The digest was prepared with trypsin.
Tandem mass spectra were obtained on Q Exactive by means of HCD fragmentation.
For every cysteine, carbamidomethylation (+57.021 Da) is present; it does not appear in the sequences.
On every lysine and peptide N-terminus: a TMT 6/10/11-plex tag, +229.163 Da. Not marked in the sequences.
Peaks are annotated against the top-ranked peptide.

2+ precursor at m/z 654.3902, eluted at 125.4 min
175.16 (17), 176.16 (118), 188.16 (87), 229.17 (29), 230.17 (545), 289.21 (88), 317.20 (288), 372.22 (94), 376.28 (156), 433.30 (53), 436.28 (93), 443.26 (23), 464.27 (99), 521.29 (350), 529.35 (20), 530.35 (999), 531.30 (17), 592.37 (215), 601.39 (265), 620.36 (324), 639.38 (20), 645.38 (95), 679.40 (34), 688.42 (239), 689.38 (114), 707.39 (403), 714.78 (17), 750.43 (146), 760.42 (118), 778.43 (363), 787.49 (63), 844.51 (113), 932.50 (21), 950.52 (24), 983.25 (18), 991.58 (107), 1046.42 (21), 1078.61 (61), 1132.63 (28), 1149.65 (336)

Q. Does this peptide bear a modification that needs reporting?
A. Modifications to report: none.

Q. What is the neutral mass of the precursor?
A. 1306.766 Da, the result of (m/z minus 1.00728) times 2.

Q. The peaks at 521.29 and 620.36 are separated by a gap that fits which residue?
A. They sit 99.07 apart, and that matches valine (V) (residue mass 99.07).

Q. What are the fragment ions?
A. {"y3+": 530.35, "tag ion": 230.17, "b5+": 707.39, "b6+": 778.43, "b3+": 521.29, "b4+": 620.36, "b1+": 317.20, "y4+": 601.39, "y5+": 688.42, "a4+": 592.37, "y1+": 376.28, "a6+": 750.43, "b6-H2O+": 760.42, "b5-H2O+": 689.38, "y7+": 844.51, "y8+": 991.58, "b2+": 464.27, "precursor-H2O++": 645.38, "a2+": 436.28, "a1+": 289.21, "y6+": 787.49, "y2+": 433.30, "a5+": 679.40, "b8+": 932.50}

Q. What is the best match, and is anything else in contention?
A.
* SFGVSAPGK	confident, 99%

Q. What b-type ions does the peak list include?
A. b1, b2, b3, b4, b5, b6 and b8.

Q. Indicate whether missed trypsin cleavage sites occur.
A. Count: 0.

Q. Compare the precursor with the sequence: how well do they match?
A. The mass error is +0.6 ppm, as the calculated m/z is 654.3898.

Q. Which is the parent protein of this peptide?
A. Protein AHNAK2 (AHNAK2, Q8IVF2), residues 842 to 850.